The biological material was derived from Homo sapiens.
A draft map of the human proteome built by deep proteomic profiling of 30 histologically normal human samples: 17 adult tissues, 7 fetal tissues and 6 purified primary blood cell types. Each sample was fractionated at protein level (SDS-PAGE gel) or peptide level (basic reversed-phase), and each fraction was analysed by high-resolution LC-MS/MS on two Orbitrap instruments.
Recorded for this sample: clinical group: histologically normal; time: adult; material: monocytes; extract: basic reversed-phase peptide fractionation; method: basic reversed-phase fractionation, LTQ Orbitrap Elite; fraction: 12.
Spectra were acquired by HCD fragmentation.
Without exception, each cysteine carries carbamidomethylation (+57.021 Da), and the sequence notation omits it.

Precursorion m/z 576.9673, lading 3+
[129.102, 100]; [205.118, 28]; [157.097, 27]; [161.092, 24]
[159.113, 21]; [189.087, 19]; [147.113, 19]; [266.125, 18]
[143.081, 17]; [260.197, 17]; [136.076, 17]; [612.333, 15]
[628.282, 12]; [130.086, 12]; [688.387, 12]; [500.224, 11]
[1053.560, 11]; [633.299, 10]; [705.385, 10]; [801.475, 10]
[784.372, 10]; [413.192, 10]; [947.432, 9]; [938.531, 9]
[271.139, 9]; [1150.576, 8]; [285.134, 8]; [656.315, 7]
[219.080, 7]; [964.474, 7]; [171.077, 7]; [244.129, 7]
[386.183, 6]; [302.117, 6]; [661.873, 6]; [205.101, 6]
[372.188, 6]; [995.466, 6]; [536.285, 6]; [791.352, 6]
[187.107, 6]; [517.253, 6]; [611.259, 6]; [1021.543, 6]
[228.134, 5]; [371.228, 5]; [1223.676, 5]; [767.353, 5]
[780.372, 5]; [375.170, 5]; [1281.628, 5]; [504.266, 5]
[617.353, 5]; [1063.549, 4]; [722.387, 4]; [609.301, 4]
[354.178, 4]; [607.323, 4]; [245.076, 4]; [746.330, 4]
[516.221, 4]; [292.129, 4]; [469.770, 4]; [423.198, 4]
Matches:
1) STMSVGIDHLALDEIK | high, 99%
Mods: none
Molecular formula: C74H125N19O26S
Calculated monoisotopic mass: 1727.8764 Da
Backbone bonds with an ion: 12 of 15
Organism: Homo sapiens
Peak identities: 129.102 (y1-H2O) | 130.086 (y1-NH3) | 147.113 (y1) | 161.092 (a2) | 171.077 (b2-H2O) | 189.087 (b2) | 244.129 (int SVG) | 260.197 (y2) | 292.129 (a3) | 302.117 (b3-H2O) | 371.228 (y3-H2O) | 375.170 (int MSVG) | 423.198 (int GIDH) | 469.770 (y8(2+)) | 504.266 (y4) | 612.333 (y11(2+)) | 617.353 (y5) | 661.873 (y12(2+)) | 688.387 (y6) | 705.385 (y13(2+)) | 791.352 (b8) | 801.475 (y7) | 938.531 (y8) | 1053.560 (y9) | 1223.676 (y11)